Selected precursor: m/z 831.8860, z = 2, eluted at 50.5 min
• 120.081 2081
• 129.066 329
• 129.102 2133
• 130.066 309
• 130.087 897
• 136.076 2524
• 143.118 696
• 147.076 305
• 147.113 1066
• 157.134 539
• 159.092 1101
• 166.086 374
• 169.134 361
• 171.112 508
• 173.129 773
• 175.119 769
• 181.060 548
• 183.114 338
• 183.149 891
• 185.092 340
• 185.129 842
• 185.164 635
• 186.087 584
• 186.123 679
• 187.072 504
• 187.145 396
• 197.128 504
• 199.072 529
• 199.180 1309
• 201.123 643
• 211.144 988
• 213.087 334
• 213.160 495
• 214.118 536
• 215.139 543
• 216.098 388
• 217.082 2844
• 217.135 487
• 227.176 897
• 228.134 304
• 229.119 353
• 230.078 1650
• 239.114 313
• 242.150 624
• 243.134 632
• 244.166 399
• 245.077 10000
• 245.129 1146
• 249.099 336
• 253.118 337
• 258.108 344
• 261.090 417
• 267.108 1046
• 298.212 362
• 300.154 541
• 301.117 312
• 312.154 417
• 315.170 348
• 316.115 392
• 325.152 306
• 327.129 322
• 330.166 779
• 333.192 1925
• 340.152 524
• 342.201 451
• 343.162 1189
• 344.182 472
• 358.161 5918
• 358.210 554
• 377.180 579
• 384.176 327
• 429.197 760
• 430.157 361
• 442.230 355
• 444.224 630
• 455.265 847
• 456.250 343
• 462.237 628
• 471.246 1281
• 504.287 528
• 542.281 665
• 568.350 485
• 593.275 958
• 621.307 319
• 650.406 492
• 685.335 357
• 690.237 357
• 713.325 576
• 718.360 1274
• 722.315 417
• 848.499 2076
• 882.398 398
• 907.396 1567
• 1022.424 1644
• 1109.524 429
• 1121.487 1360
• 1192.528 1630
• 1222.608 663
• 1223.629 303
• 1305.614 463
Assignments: {"y(1)": 147.113, "y(2)": 333.192, "y(3)": 462.237, "y(4)": 593.275, "y(5)": 722.315, "y(7)": 907.396, "y(8)": 1022.424, "y(9)": 1121.487, "y(10)": 1192.528, "y(11)": 1305.614, "b(2)": 245.077, "b(3)": 358.161, "b(4)": 471.246, "b(5)": 542.281, "y(1)-H2O": 129.102, "y(1)-NH3": 130.087, "y(3)-H2O": 444.224, "b(3)-H2O": 340.152, "a(2)": 217.082, "a(3)": 330.166, "internal-AV-CO": 143.118, "internal-LA-CO": 157.134, "internal-AV": 171.112, "internal-LA": 185.129, "internal-GQ": 186.087, "internal-LL-CO": 199.180, "internal-EL-CO": 215.139, "internal-LL": 227.176, "internal-EL": 243.134, "internal-QE": 258.108, "internal-EM": 261.090, "internal-LLA": 298.212, "internal-AVDG": 343.162, "internal-DGQE": 430.157, "imm W": 159.092}
First choice: DELLAVDGQEMEWK
Confidence: 0.99
Could also be: none found
Formula: C72H111N17O26S; Calculated mass: 1661.7607 Da; Mass error: -1.9 ppm; Cleavages seen: 11 of 13; Taxon: Mus musculus; Cleavage: one end was not made by the enzyme

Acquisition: The sample was sourced from Mus musculus. Sample conditions: material: kidney mitochondrial membranes; genotype: Ndufs4 knockout (-/-); health: Leigh syndrome model; time: age 4-5 weeks. Protease for the digest: trypsin. Instrument used: Q Exactive HF. Fragmentation used: HCD.